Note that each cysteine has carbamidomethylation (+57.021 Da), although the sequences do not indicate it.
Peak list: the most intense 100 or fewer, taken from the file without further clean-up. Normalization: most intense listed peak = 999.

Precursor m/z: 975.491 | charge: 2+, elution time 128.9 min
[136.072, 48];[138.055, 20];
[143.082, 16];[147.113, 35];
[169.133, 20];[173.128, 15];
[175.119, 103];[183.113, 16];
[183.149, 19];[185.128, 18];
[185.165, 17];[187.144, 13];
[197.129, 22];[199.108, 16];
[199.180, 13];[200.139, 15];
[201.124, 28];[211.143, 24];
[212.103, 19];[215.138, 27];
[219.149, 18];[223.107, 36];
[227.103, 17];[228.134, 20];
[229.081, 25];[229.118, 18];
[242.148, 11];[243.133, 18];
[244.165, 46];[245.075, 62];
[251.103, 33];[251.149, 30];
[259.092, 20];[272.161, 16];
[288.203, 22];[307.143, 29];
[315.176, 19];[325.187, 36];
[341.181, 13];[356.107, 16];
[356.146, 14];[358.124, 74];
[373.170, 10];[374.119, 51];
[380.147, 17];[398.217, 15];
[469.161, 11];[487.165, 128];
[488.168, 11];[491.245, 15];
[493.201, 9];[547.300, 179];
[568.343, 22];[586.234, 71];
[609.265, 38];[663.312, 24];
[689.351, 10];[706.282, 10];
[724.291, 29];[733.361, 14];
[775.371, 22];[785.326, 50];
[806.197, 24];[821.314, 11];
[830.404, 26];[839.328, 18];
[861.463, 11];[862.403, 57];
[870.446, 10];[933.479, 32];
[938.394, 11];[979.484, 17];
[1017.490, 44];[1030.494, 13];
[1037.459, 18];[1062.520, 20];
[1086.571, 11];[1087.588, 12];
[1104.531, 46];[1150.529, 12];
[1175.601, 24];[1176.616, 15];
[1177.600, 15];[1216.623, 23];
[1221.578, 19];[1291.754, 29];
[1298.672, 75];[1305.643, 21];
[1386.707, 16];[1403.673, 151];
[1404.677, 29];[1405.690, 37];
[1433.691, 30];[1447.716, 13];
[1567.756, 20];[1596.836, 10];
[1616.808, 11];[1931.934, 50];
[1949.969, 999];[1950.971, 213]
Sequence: VFNREELESIADVCIR (high)
PTMs: only the fixed ones; Molecular formula: C83H136N24O28S; Share of listed intensity explained: 49%; Observed mass: 1948.967 Da; Order taken from the database: V1-R4, A11-D12, V13-C14
Annotated peaks:
| m/z | ion |
|---|---|
| 175.119 | y1 |
| 219.149 | a2 |
| 288.203 | y2 |
| 547.300 | y4 |
| 733.361 | y6 |
| 775.371 | b6 |
| 870.446 | b7-18 |
| 933.479 | y8 |
| 1017.490 | b8 |
| 1062.520 | y9 |
| 1104.531 | b9 |
| 1175.601 | y10 |
| 1403.673 | b12 |
| 1404.677 | b12 isotope |
| 1405.690 | b12 2nd isotope |
| 1433.691 | y12 |
| 1949.969 | p |
| 1950.971 | p isotope |

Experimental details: Sample origin: Schistosoma mansoni. Sample conditions: material: male head; time: adult, 45 days after mouse infection; sex: male. Digestion was done with trypsin.